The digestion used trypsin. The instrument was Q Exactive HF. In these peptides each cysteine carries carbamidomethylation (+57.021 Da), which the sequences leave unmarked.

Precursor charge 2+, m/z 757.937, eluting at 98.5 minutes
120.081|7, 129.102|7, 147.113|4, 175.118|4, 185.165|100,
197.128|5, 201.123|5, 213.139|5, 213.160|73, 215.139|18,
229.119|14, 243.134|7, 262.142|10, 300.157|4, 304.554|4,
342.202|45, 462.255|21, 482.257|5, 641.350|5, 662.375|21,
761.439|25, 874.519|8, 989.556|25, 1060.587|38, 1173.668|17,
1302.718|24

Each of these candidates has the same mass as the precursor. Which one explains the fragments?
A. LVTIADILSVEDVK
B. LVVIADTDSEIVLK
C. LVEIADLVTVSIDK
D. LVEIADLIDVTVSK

The answer is C.

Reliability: near certain, 99%
Identified fragments: 147.113 -> y1 +K, 262.142 -> y2 +D, 462.255 -> y4 +SI, 662.375 -> y6 +TV, 761.439 -> y7 +V, 874.519 -> y8 +L, 989.556 -> y9 +D, 1060.587 -> y10 +A, 1173.668 -> y11 +I, 1302.718 -> y12 +E, 213.160 -> b2 +LV, 342.202 -> b3 +E, 641.350 -> b6 +IAD, 129.102 -> y1-H2O, 185.165 -> a2, 201.123 -> internal VT, 215.139 -> internal EI-CO, 229.119 -> internal VE, 243.134 -> internal EI, 300.157 -> internal IAD